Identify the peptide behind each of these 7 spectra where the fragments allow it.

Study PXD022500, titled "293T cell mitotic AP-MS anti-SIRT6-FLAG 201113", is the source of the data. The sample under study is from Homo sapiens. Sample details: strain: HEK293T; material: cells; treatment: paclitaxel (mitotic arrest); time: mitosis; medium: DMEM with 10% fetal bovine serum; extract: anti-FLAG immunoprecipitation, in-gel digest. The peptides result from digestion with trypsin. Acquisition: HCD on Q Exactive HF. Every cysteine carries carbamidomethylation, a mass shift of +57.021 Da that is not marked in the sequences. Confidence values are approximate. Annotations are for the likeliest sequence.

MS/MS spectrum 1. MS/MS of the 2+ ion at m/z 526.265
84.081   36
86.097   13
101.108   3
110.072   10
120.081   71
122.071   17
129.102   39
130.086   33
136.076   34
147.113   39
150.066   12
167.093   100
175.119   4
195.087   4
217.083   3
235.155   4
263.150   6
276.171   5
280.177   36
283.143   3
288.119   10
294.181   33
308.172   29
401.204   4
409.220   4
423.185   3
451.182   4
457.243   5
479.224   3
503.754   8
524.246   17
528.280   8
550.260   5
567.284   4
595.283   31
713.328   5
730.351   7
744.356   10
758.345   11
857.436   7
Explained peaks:
- 147.113: y1
- 294.181: y2
- 457.243: y3
- 595.283: b5
- 758.345: b6
- 129.102: y1-H2O
- 130.086: y1-NH3
- 276.171: y2-H2O
- 567.284: a5
- 730.351: a6
- 84.081: immonium K-NH3
- 86.097: immonium L/I
- 101.108: immonium K
- 110.072: immonium H
- 120.081: immonium F
- 136.076: immonium Y
Best hit: ENLHTYFK
Chance of being right: 85%

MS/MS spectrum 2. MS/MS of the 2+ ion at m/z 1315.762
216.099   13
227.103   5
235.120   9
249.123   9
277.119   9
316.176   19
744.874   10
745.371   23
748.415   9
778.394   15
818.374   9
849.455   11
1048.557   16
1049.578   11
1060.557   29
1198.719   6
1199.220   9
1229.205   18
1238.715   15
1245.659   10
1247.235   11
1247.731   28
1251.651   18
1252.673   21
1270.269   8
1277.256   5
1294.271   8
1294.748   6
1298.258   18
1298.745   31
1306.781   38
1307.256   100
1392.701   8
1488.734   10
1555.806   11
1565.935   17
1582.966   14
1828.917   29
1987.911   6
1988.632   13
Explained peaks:
- 1582.966: y14
- 1198.719: y21 2+
- 1247.235: y22 2+
- 235.120: b2
- 1048.557: b9
- 1565.935: y14-NH3
- 1238.715: y22-NH3 2+
- 316.176: b3-H2O
- 1306.781: precursor-H2O 2+
- 1307.256: precursor-NH3 2+
- 1199.220: y21 2+ isotope
- 1247.731: y22 2+ isotope
Best hit: HPVLCQSLLPILVQHITGPVRPR
Chance of being right: 60%

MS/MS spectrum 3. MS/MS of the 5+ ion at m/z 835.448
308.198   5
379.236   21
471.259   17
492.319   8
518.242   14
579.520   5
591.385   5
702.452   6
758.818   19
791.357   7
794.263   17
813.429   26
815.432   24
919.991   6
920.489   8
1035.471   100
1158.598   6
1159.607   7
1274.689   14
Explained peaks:
- 791.357: y6
- 1035.471: y8
- 518.242: y8 2+
- 813.429: y14 2+
- 471.259: b4
- 919.991: b16 2+
- 1274.689: b22 2+
- 1159.607: y20-NH3 2+
- 308.198: internal PLP
- 379.236: internal PPLA
- 492.319: internal PPLAL
- 591.385: internal PPLALV
- 920.489: b16 2+ isotope
Best hit: DNKIPSDLLDKEFLPILQEEPLPPLALVPFTEEEQR
Chance of being right: 60%

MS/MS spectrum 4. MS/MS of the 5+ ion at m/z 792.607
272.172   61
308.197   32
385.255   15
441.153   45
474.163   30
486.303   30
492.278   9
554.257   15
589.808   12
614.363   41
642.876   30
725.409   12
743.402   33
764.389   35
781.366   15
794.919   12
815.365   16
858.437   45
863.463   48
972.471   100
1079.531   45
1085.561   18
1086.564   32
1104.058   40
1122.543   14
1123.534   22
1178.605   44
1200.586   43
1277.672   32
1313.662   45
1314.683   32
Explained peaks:
- 272.172: y2
- 385.255: y3
- 486.303: y4
- 614.363: y5
- 743.402: y6
- 858.437: y7
- 972.471: y8
- 1085.561: y9
- 1200.586: y10
- 1313.662: y11
- 1104.058: y19 2+
- 554.257: b6
- 764.389: b8
- 863.463: b9
- 1079.531: b11
- 1178.605: b12
- 1277.672: b13
- 308.197: internal PPL
- 474.163: internal PSCE
- 492.278: internal PPLPS
Best hit: GPVGNEPLVTDVVLQSFPPLPSCEILDINDEQTLPR
Chance of being right: 90%

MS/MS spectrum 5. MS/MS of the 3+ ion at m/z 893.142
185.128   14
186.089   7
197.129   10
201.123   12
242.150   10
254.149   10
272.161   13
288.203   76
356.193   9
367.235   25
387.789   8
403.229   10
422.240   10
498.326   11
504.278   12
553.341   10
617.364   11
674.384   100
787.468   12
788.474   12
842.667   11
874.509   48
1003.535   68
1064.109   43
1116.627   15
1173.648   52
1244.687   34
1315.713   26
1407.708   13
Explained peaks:
- 288.203: y2
- 403.229: y3
- 504.278: y4
- 617.364: y5
- 674.384: y6
- 787.468: y7
- 1003.535: y9
- 1116.627: y10
- 1173.648: y11
- 1244.687: y12
- 1315.713: y13
- 185.128: b2
- 272.161: b3
- 498.326: b5
- 254.149: b3-H2O
- 367.235: b4-H2O
- 201.123: internal LS
- 242.150: internal AGL
- 788.474: y7 isotope
Best hit: ALSLLSVSGSSCSLAAGLESLGLTDIR
Chance of being right: 99%

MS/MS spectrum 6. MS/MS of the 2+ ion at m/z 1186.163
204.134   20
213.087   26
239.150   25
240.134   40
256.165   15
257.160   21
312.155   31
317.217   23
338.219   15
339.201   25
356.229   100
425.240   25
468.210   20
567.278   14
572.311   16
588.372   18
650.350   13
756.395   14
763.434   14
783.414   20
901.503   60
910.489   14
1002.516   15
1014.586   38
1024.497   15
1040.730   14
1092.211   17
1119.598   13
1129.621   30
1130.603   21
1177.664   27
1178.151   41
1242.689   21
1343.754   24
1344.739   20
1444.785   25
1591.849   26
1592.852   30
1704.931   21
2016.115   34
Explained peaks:
- 204.134: y2
- 317.217: y3
- 588.372: y6
- 901.503: y9
- 1014.586: y10
- 1343.754: y13
- 1444.785: y14
- 1591.849: y15
- 1704.931: y16
- 2016.115: y19
- 257.160: b2
- 356.229: b3
- 1129.621: b10
- 1242.689: b11
- 239.150: b2-H2O
- 240.134: b2-NH3
- 338.219: b3-H2O
- 339.201: b3-NH3
- 650.350: b6-NH3
- 763.434: b7-NH3
- 910.489: b8-NH3
- 1177.664: precursor-NH3 2+
- 213.087: internal PD
- 312.155: internal VPD
- 425.240: internal PDVL
- 572.311: internal PDVLF
- 1592.852: y15 isotope
Best hit: QKVPDVLFTTIDLPTDATVIGK
Chance of being right: 99%

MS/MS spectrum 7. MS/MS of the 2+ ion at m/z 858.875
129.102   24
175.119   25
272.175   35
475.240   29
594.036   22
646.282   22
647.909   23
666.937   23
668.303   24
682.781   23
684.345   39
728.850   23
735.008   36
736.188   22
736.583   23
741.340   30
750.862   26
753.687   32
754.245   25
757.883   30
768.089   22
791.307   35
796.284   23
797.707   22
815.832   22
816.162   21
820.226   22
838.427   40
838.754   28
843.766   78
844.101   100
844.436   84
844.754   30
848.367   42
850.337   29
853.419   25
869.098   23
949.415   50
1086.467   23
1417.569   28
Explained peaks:
- 175.119: y1
- 475.240: y3
- 848.367: y7
- 949.415: y8
- 1086.467: y9
- 1417.569: y12
- 272.175: a2
Best hit: WLSDEHTGNSDNWR
Chance of being right: 90%